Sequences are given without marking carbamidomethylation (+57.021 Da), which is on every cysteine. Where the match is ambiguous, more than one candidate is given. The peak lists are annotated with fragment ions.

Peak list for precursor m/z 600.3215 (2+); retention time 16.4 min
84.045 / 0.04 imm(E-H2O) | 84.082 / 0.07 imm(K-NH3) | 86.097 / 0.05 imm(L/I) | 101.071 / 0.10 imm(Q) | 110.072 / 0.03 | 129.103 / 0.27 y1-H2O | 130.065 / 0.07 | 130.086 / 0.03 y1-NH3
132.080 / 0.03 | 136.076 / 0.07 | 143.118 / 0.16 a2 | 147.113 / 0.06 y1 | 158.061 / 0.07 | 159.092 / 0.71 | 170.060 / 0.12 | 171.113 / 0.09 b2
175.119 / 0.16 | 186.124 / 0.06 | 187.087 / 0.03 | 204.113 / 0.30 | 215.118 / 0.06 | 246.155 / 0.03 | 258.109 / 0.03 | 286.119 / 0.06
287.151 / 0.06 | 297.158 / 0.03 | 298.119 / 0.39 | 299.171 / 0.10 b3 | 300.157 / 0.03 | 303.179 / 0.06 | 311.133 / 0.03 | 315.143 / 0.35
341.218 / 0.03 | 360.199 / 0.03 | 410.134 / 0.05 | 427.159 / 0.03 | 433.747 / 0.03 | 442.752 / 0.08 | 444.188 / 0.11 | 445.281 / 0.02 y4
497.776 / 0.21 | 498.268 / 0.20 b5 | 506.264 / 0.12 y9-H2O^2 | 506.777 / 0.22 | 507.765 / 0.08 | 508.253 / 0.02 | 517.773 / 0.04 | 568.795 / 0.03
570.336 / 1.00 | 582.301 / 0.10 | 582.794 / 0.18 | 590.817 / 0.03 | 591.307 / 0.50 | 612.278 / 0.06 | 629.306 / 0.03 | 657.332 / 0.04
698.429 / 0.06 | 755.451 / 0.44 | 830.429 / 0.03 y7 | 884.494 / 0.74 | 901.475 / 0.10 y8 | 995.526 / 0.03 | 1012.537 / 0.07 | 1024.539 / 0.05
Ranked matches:
* GIQAQEQGQLK, 45%

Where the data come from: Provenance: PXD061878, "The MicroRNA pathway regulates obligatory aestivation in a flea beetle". Sample organism: Psylliodes chrysocephalus. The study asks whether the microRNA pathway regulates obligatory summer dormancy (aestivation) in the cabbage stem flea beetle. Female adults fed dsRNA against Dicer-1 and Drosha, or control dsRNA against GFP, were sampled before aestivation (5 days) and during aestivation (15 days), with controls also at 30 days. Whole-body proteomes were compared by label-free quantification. Experimental condition: material: whole body, adult females (pool of 4). The protease here was trypsin. Spectra were acquired by HCD fragmentation; the instrument was Q Exactive.